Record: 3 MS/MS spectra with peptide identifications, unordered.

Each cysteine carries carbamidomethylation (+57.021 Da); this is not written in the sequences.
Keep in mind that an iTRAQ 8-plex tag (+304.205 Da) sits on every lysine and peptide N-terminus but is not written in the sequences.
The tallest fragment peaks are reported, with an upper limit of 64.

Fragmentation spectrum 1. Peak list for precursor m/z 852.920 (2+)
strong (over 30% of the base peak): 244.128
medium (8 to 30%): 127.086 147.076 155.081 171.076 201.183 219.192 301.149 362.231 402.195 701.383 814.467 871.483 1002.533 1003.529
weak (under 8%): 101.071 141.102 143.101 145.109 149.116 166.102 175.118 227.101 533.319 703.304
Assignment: GPAGNIGMP[+15.9949]GMTGPQ
Estimated confidence: very likely, 90%
Close rivals: GPAGNIGMPGM[+15.9949]TGPQ (long shot, 5%)
The site of the modification is ambiguous.
Ions assigned for the leading candidate: 244.128 = y2; 301.149 = y3; 701.383 = b5; 147.076 = y1; 155.081 = internal GP; 127.086 = internal GP-28; 871.483 = b7; 362.231 = b1; 1002.533 = b8; 402.195 = y4; 171.076 = internal P[+15.9949]G; 814.467 = b6; 703.304 = y7; 101.071 = imm(Q); 227.101 = y2-17

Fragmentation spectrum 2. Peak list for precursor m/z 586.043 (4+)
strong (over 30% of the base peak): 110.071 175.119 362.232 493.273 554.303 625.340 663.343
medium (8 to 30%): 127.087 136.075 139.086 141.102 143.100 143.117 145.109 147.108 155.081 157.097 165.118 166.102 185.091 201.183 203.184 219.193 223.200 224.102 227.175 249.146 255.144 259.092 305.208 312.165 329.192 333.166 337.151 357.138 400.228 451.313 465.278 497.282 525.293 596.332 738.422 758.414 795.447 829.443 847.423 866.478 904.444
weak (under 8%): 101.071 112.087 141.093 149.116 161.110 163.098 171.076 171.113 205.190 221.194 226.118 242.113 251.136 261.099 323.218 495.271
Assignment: GMP[+15.9949]GPSGPSGDSGAAGIAGPAGPR
Estimated confidence: near certain, 99%
Ions assigned: 493.273 = b2; 625.340 = y7; 554.303 = y6; 362.232 = b1; 663.343 = b4; 175.119 = y1; 465.278 = a2; 497.282 = y5; 795.447 = y9; 143.117 = internal GI-28; 904.444 = b7; 157.097 = internal PS-28; 155.081 = internal GP; 249.146 = y5^2; 312.165 = y3-17; 255.144 = y2-17; 329.192 = y3; 357.138 = internal PSGD; 127.087 = internal GP-28; 224.102 = internal GPS-18; 400.228 = y4; 738.422 = y8; 866.478 = y10; 847.423 = b6; 185.091 = internal PS; 242.113 = internal GPS; 171.076 = internal P[+15.9949]G; 226.118 = internal AGP; 171.113 = internal GI; 112.087 = imm(R-17)

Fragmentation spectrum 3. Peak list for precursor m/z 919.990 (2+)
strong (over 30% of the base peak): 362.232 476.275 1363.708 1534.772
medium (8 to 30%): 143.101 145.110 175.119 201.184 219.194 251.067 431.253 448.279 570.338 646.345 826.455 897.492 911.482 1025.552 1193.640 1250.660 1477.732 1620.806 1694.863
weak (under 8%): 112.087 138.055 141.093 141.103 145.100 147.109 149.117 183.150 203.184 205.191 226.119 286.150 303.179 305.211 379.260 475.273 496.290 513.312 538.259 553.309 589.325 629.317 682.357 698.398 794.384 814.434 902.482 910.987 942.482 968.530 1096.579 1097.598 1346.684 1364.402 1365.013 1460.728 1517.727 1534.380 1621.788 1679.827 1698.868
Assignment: GNP[+15.9949]GPAGAAGAQGPIGAR
Estimated confidence: very likely, 90%
Ions assigned: 476.275 = b2; 1363.708 = y16; 362.232 = b1; 448.279 = a2; 1193.640 = y14; 911.482 = parent-17^2; 175.119 = y1; 897.492 = y10; 1025.552 = y12; 1477.732 = y17; 1250.660 = y15; 646.345 = b4; 826.455 = y9; 570.338 = y6; 589.325 = b3; 968.530 = y11; 910.987 = parent-18^2; 303.179 = y3; 553.309 = y6-17; 1346.684 = y16-17; 1096.579 = y13; 682.357 = y16^2; 814.434 = b6; 942.482 = b8; 305.211 = cleaved tag; 286.150 = y3-17; 1460.728 = y17-17; 513.312 = y5; 698.398 = y7; 496.290 = y5-17; 226.119 = internal GPA; 629.317 = b4-17; 112.087 = imm(R-17)

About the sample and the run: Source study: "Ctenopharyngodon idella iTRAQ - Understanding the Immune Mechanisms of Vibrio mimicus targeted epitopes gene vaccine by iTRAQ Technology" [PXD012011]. Organism(s): Ctenopharyngodon idella. Proteins were subjected to digestion with trypsin. Measured on Q Exactive.